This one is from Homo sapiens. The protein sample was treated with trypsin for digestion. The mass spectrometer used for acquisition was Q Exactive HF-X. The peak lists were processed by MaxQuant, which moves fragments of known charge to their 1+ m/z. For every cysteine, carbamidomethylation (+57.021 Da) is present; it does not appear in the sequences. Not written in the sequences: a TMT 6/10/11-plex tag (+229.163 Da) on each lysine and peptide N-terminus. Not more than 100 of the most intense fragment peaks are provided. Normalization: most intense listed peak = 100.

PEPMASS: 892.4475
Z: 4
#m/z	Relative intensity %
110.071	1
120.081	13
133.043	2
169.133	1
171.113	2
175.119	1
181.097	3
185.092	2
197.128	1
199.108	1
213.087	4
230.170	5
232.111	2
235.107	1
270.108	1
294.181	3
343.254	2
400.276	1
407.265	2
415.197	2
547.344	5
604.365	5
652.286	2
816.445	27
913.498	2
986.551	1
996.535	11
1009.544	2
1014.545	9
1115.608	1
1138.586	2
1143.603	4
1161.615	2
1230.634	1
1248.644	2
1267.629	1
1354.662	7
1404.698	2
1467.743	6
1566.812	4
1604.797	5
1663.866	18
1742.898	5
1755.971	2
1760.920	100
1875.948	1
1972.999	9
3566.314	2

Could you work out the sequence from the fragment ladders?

The precursor has m/z 892.4475 and charge 4+, which gives a neutral mass of 3565.761 Da.

Series: y; read from: C-terminus; start: water plus a proton (19.018):
y1 175.119: +156.101 = R
y 652.286: +477.167 = an unresolved gap
y 1009.544: +357.258 = K(+229.16)
y 1138.586: +129.042 = E
y 1267.629: +129.043 = E
y 1354.662: +87.033 = S
y 1467.743: +113.081 = L/I
y 1566.812: +99.069 = V
y 1663.866: +97.054 = P
y 1760.920: +97.054 = P
y 1875.948: +115.028 = D
y 1972.999: +97.051 = P
From the last y ion to the whole peptide (MH+): 1593.77 = an unresolved gap

b series, read from the N-terminus, starting from a proton (1.007):
b1 343.254: +342.247 = L/I with the terminal +229.16
b2 400.276: +57.022 = G
b3 547.344: +147.068 = F
b4 604.365: +57.021 = G
b6 816.445: +212.080 = maybe D + P; order not shown
b7 913.498: +97.053 = P
b8 1014.545: +101.047 = T
b9 1161.615: +147.070 = F
b10 1248.644: +87.029 = S

b 1248.644 plus y 1972.999 differs from the neutral mass plus two protons by 346.13 = an unresolved gap

The steps fix LGFG<gap 212.080>PTFS<gap 346.13>PDPPVLSEEK<gap 477.167>R, where a mass stands for residues that they leave open. Read L as L or I.

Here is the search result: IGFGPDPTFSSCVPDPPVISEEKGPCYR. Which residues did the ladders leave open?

212.080 = PD (calculated 212.080)
346.13 = SC[Carbamidomethyl]V (calculated 346.131)
477.167 = GPC[Carbamidomethyl]Y (calculated 477.168)
Its calculated mass is 3565.763 Da, and the precursor gives 3565.761.

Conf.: near certain
Labelled peaks:
- imm. F, 120.081
- imm. C(cam), 133.043
- int(VP-CO), 169.133
- int(PT-CO), 171.113
- y1, 175.119
- int(PT-H2O), 181.097
- int(PD-CO), 185.092
- int(VP), 197.128
- int(PT), 199.108
- int(PD), 213.087
- intact tag, 230.170
- int(FS), 235.107
- int(GPD), 270.108
- int(PPV), 294.181
- b1, 343.254
- b2, 400.276
- int(PPVI), 407.265
- b3, 547.344
- b4, 604.365
- y5, 652.286
- b6, 816.445
- b7, 913.498
- a8, 986.551
- b8-H2O, 996.535
- y6, 1009.544
- b8, 1014.545
- y7, 1138.586
- b9-H2O, 1143.603
- b9, 1161.615
- b10-H2O, 1230.634
- b10, 1248.644
- y8, 1267.629
- y9, 1354.662
- y10, 1467.743
- y11, 1566.812
- y12, 1663.866
- y13-H2O, 1742.898
- y13, 1760.920
- y14, 1875.948
- y15, 1972.999